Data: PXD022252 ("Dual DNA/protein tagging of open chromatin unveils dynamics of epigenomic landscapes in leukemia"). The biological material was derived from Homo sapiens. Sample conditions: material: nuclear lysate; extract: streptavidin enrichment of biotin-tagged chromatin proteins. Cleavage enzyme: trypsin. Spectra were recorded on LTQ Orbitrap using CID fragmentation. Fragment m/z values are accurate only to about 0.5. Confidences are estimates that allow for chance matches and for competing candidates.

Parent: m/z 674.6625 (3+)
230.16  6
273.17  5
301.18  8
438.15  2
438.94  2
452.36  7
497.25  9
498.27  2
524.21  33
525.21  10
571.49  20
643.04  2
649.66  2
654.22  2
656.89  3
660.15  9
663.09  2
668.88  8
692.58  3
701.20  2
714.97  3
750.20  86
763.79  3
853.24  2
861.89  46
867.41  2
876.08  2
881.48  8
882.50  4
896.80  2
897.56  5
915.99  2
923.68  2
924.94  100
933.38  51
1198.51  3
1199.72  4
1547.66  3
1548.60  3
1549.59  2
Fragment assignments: nothing assigned
Interpretation: none found
Measured neutral mass: 2020.966 Da